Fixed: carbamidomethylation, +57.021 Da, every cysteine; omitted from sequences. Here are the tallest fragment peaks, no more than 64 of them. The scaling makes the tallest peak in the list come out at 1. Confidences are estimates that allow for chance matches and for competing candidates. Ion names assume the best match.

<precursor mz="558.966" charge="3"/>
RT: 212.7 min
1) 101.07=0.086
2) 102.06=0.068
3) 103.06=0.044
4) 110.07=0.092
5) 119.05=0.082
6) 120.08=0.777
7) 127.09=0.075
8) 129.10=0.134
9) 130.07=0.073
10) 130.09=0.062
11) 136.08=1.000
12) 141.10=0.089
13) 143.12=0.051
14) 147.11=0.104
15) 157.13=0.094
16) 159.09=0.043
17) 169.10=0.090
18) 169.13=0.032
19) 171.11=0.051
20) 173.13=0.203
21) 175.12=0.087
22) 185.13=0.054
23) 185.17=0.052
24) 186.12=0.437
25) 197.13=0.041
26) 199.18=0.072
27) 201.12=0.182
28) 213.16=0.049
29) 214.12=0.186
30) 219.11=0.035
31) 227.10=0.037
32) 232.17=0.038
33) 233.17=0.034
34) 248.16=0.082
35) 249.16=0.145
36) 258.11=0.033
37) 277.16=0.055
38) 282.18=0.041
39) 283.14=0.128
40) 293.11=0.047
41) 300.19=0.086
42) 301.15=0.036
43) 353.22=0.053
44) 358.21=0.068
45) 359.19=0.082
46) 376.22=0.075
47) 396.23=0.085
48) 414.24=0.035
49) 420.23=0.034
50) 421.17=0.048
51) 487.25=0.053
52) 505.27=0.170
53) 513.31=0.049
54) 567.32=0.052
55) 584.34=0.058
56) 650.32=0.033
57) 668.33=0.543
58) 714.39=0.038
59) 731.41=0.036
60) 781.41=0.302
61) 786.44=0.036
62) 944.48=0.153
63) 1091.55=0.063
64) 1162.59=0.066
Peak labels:
ion	m/z
y1 +K	147.11
y2 +T	248.16
y3 +Q	376.22
y4 +E	505.27
y5 +Y	668.33
y6 +I	781.41
y7 +Y	944.48
y8 +F	1091.55
y9 +A	1162.59
b2 +NV	214.12
b3 +S	301.15
b4 +I	414.24
b5 +V	513.31
b6 +A	584.34
b7 +F	731.41
y1-H2O	129.10
y1-NH3	130.09
y3-H2O	358.21
y3-NH3	359.19
y4-H2O	487.25
y5-H2O	650.32
b3-H2O	283.14
b4-H2O	396.23
b6-NH3	567.32
b7-NH3	714.39
a2	186.12
int VA-CO	143.12
int VA	171.11
int SI-CO	173.13
int IV-CO	185.17
int SI	201.12
int IV	213.16
int AF	219.11
int YI-CO	249.16
int EQ	258.11
int YI	277.16
int VSI-H2O	282.18
int YE	293.11
int VSI	300.19
int YEQ	421.17
imm(Q)	101.07
imm(E)	102.06
imm(F)	120.08
imm(Y)	136.08
First choice: NVSIVAFYIYEQTK - high, 99%
Intensity explained: 84% | Precursor neutral mass: 1673.876 Da

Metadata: Sample organism: Homo sapiens. Experimental condition: material: cell line; clinical group: cervical cancer; strain: ME180. The protease used was trypsin. Fragmentation = HCD.